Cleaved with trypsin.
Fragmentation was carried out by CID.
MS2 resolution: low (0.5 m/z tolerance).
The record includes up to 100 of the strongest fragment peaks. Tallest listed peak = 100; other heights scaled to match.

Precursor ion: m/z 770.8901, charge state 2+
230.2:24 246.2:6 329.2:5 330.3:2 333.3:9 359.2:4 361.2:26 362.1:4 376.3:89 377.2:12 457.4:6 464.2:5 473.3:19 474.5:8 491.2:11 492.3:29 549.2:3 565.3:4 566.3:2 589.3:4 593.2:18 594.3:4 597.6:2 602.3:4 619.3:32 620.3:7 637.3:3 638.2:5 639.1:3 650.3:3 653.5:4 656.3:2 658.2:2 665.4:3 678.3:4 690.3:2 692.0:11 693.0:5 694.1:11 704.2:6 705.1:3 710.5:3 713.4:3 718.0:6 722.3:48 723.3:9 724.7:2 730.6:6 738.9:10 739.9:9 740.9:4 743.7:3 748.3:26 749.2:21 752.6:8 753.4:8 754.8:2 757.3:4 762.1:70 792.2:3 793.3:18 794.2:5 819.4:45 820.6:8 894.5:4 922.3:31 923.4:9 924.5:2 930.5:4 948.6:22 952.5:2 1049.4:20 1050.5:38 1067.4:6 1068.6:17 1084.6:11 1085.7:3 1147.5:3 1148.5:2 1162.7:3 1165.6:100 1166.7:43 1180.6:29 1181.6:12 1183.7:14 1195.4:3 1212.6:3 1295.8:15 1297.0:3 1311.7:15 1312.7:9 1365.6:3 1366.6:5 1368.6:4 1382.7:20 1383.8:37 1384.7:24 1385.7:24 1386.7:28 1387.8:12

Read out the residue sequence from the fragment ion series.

With a charge of 2+, the precursor at m/z 770.8901 amounts to 1539.766 Da as a neutral molecule.

y ladder (C-terminus first), start = water + proton (19.018):
y1 376.3: +357.3 = K(+229.16)
y2 491.2: +114.9 = D
y3 619.3: +128.1 = Q
y4 748.3: +129.0 = E
y5 819.4: +71.1 = A
y6 948.6: +129.2 = E
y7 1049.4: +100.8 = T
y8 1180.6: +131.2 = M
Remainder from the last y ion to MH+: 360.2 = M with the terminal +229.16

With a proton (1.007) as the starting point, the b ladder from the N-terminus reads:
b1 361.2: +360.2 = M with the terminal +229.16
b2 492.3: +131.1 = M
b3 593.2: +100.9 = T
b4 722.3: +129.1 = E
b5 793.3: +71.0 = A
b6 922.3: +129.0 = E
b7 1050.5: +128.2 = Q
b8 1165.6: +115.1 = D
The last b ion falls 357.2 short of MH+ minus water, which corresponds to K(+229.16)

Match: (+229.16)-MMTEAEQDK(+229.16), calculated mass 1539.768 Da.

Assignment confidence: 0.99
Explained peaks: 333.3 (a1), 359.2 (y1-NH3), 361.2 (b1), 362.1 (b1 M+1), 376.3 (y1), 377.2 (y1 M+1), 464.2 (a2), 473.3 (y2-H2O), 474.5 (y2-H2O M+1), 491.2 (y2), 492.3 (b2), 565.3 (a3), 593.2 (b3), 594.3 (b3 M+1), 602.3 (y3-NH3), 619.3 (y3), 620.3 (y3 M+1), 704.2 (b4-H2O), 705.1 (b4-H2O M+1), 722.3 (b4), 723.3 (b4 M+1), 748.3 (y4), 762.1 (parent-H2O^2), 793.3 (b5), 794.2 (b5 M+1), 819.4 (y5), 820.6 (y5 M+1), 894.5 (a6), 922.3 (b6), 923.4 (b6 M+1), 930.5 (y6-H2O), 948.6 (y6), 1049.4 (y7), 1050.5 (b7), 1147.5 (b8-H2O), 1162.7 (y8-H2O), 1165.6 (b8), 1166.7 (b8 M+1), 1180.6 (y8), 1181.6 (y8 M+1)